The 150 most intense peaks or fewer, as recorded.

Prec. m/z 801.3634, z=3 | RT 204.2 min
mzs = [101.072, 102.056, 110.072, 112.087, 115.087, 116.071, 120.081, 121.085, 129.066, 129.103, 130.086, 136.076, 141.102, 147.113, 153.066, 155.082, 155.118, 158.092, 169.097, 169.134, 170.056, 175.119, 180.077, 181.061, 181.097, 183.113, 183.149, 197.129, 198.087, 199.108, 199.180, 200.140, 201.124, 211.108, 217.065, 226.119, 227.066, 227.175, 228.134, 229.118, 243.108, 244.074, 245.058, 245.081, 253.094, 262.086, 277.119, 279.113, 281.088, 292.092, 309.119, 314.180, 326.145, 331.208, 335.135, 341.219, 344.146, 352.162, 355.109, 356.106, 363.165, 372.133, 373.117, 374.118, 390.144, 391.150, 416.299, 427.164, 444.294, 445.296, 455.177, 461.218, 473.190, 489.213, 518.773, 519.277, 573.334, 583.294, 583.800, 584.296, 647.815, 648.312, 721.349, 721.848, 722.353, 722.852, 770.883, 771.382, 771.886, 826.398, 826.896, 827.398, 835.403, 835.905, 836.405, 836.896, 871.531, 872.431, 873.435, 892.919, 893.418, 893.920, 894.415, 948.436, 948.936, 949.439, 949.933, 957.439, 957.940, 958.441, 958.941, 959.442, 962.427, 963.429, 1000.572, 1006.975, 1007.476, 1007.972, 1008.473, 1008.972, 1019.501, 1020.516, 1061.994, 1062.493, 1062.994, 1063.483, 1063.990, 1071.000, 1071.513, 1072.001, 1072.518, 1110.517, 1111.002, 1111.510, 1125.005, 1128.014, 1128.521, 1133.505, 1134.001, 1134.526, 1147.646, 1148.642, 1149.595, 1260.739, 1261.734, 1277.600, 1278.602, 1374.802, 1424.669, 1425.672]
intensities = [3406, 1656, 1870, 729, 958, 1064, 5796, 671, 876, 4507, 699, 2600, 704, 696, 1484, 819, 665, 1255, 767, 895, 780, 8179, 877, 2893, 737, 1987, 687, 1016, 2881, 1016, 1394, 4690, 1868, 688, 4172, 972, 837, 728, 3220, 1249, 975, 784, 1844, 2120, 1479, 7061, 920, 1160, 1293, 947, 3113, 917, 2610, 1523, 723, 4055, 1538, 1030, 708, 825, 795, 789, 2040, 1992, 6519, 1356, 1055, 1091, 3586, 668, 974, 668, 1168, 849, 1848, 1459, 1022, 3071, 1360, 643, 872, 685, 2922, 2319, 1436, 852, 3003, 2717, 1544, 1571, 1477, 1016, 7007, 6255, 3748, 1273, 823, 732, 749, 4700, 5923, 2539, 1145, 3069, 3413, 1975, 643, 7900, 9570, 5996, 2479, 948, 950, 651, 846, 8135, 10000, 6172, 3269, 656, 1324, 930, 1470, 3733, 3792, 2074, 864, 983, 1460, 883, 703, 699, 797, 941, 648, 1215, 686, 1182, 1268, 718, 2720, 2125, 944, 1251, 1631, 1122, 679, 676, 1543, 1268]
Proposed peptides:
- M(ox)NQVEDEVFEEFC(cam)REIGVR (confident)
Molecular formula: C101H156N28O36S2
Share of listed intensity explained: 71%
Cleavages seen: 15 of 18
Protein match: Structural maintenance of chromosomes protein 1A (SMC1A, Q14683)
Observed mass: 2401.068 Da
Ion assignments: y1 175.119, y3 331.208, y4 444.294, y5 573.334, y8²⁺ 518.773, y9²⁺ 583.294, y10²⁺ 647.815, y11²⁺ 721.349, y12²⁺ 770.883, y13²⁺ 835.403, y14²⁺ 892.919, y15²⁺ 957.439, y16²⁺ 1006.975, y17²⁺ 1071.000, y18²⁺ 1128.014, b2 262.086, b3 390.144, b4 489.213, y1-NH3 158.092, y3-NH3 314.180, y8-NH3 1019.501, y10-NH3 1277.600, y11-NH3 1424.669, y13-H2O²⁺ 826.398, y15-H2O²⁺ 948.436, y17-H2O²⁺ 1061.994, y17-NH3²⁺ 1062.493, b2-CH4SO 198.087, b2-H2O 244.074, b2-NH3 245.058, b3-CH4SO 326.145, b3-H2O 372.133, b3-NH3 373.117, a4 461.218, int(QV-CO) 200.140, int(VE-CO) 201.124, int(VE-H2O) 211.108, int(QV) 228.134, int(VE) 229.118, int(NQ) 243.108, int(FE) 277.119, int(VED) 344.146, int(EDE) 374.118, int(VEDE) 473.190, immonium Q 101.072, immonium E 102.056, immonium R-NH3 112.087, immonium F 120.081, immonium F M+1 121.085, b3 M+1 391.150, y4 M+1 445.296, y8²⁺ M+1 519.277, y9²⁺ M+1 583.800, y10²⁺ M+1 648.312, y11²⁺ M+1 721.848, y11²⁺ M+2 722.353, y11²⁺ M+3 722.852, y12²⁺ M+1 771.382, y12²⁺ M+2 771.886, y13-H2O²⁺ M+1 826.896, y13-H2O²⁺ M+2 827.398, y13²⁺ M+1 835.905, y13²⁺ M+2 836.405, y14²⁺ M+1 893.418, y14²⁺ M+2 893.920, y14²⁺ M+3 894.415, y15-H2O²⁺ M+1 948.936, y15-H2O²⁺ M+2 949.439, y15-H2O²⁺ M+3 949.933, y15²⁺ M+1 957.940, y15²⁺ M+2 958.441, y15²⁺ M+3 958.941, y16²⁺ M+1 1007.476, y16²⁺ M+2 1007.972, y16²⁺ M+3 1008.473, y17-NH3²⁺ M+1 1062.994, y18²⁺ M+1 1128.521, y10-NH3 M+1 1278.602, y11-NH3 M+1 1425.672

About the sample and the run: The origin of the sample is Homo sapiens. Conditions of this sample: material: peripheral blood mononuclear cells; treatment: inflammatory stimulation plus dexamethasone; extract: nuclear proteins; method: Q Exactive LC-MS/MS. Protease for the digest: trypsin. Fragmentation by HCD.